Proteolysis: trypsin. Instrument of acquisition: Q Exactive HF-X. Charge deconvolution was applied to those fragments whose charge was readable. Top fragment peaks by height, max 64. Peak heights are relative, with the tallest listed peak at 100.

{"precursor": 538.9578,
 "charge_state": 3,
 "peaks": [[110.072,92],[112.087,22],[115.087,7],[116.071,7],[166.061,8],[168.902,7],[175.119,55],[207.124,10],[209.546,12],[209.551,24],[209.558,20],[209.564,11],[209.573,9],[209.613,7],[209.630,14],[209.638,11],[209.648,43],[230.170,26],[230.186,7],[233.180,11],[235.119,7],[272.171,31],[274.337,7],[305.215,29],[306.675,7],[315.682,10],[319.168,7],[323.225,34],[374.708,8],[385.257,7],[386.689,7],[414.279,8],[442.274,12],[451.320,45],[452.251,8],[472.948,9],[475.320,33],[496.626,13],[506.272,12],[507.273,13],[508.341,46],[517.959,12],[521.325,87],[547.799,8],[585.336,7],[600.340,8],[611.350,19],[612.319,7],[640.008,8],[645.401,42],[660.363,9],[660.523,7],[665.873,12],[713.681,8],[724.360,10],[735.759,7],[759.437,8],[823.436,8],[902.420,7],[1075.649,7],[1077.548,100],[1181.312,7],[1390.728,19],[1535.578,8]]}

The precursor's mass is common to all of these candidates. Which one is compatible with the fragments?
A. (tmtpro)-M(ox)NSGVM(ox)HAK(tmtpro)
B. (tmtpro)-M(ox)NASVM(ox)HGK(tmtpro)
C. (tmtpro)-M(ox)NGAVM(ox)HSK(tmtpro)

Answer B: (tmtpro)-M(ox)NASVM(ox)HGK(tmtpro).

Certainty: almost certain
Labelled peaks:
Imm-H	110.072
tag ion	305.215
y1	451.320
b1	452.251
y2	508.341
y3	645.401
b4-CH4SO	660.363
b4	724.360
b5-CH4SO	759.437
b5	823.436